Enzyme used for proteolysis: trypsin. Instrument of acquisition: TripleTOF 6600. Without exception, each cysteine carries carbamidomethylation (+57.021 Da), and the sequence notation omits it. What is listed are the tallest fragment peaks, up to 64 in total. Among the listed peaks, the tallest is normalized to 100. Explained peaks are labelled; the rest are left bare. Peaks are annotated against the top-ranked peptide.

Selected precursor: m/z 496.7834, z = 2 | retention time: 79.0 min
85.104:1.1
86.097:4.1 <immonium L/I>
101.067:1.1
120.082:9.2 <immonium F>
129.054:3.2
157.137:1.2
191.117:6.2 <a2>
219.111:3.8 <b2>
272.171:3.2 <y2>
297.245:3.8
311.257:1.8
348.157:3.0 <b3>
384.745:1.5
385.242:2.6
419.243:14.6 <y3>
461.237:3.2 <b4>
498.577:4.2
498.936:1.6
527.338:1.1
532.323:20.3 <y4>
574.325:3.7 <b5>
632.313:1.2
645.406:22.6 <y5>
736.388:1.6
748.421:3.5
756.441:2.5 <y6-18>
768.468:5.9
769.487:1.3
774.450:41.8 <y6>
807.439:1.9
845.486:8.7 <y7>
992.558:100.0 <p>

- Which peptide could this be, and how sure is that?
  FAELIFPR (confidence 99%)

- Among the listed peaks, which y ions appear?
  y2, y3, y4, y5, y6 and y7.

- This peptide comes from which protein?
  Ribosomal RNA large subunit methyltransferase M (rlmM, Q3K9C8), residues 61 to 68.